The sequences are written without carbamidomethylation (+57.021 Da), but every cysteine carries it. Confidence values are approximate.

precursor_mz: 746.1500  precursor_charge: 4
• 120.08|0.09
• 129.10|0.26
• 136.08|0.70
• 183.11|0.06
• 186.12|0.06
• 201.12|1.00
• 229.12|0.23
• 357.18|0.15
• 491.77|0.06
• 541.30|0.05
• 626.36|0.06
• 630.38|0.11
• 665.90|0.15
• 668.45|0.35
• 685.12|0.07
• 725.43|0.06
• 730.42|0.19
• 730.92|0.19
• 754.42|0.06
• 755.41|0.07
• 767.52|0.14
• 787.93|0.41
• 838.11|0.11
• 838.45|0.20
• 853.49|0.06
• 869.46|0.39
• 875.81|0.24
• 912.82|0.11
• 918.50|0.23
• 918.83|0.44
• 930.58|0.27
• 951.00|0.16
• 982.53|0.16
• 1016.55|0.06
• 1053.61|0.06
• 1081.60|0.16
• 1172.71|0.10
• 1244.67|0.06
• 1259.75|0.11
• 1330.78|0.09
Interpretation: DLQLERINVYYN[Deamidated]EASGGKYVPRAILV
Certainty: 98%
Modified residues: deamidation on N12
Calculated monoisotopic mass: 2980.5658 Da
Stretches of unproven order: D1-L2, E5-R6, I7-N8, G16-K18, P21-V26
Ions assigned:
imm Y: 136.08
internal GK: 186.12
a2+: 201.12
b2+: 229.12
b3+: 357.18
b8++: 491.77
b9++: 541.30
y12++: 630.38
y13++: 665.90
y6+: 668.45
y14++: 730.42
y14++ M+1: 730.92
b6+: 755.41
y7+: 767.52
y15++: 787.93
y22+++: 838.11
y22+++ M+1: 838.45
y16++: 869.46
y23+++: 875.81
y24+++: 918.50
y24+++ M+1: 918.83
y8+: 930.58
y17++: 951.00
b8+: 982.53
a9+: 1053.61
b9+: 1081.60
y11+: 1172.71
b10+: 1244.67
y12+: 1259.75
y13+: 1330.78

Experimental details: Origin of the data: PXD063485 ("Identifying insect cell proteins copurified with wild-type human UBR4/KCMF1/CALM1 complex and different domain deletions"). Sampled organism(s): Trichoplusia ni. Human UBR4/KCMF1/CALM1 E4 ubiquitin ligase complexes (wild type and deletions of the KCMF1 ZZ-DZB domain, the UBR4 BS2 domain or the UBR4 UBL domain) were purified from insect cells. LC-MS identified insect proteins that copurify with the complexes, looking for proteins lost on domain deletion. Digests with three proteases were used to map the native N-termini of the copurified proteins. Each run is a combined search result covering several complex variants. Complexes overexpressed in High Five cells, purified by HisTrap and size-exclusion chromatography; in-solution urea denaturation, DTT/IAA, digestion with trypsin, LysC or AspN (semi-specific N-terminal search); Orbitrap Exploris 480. Sample conditions: strain: High Five cells; material: purified recombinant human UBR4/KCMF1/CALM1 complex with copurified insect proteins; extract: HisTrap affinity and size-exclusion purification. Enzyme used for proteolysis: Asp-N. Recorded with HCD fragmentation (instrument: Orbitrap Exploris 480).